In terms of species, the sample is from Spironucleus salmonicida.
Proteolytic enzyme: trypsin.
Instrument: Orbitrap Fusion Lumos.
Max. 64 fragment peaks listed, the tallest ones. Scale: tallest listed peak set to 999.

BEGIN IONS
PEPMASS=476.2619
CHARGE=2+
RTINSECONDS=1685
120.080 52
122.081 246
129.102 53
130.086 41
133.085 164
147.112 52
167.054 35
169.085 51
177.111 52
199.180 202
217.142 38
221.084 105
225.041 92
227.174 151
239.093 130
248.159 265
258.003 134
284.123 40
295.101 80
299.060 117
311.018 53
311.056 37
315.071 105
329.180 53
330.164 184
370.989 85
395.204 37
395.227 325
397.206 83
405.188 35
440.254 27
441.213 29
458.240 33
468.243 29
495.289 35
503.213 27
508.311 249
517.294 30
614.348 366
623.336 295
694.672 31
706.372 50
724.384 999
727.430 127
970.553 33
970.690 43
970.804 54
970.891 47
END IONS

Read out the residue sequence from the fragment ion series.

Precursor at m/z 476.2619 and 2+, hence neutral mass 950.509 Da.

y ladder (C-terminus first), start = water + proton (19.018):
y1 147.112: +128.094 = K
y2 248.159: +101.047 = T
y3 395.227: +147.068 = F
y4 508.311: +113.084 = L/I
y5 623.336: +115.025 = D
y6 724.384: +101.048 = T
MH+ - last y ion: 227.13 = a gap (could be A + R, or L/I + N, or Q + V, in either order)

These singly charged ions give only part of the sequence: <gap 227.13>TDLFTK. L is written for L/I.

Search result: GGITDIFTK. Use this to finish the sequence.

GGI accounts for the 227.13 gap (calc. 227.127).
Total: 950.507 Da calculated, 950.509 Da from the precursor.

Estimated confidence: secure, 99%
Fragment assignments:
immonium F 120.08
y1-H2O 129.10
y1-NH3 130.09
y1 147.11
y2 248.16
b4 329.18
ITD internal 330.16
y3 395.23
y4 508.31
y5 623.34
y6-H2O 706.37
y6 724.38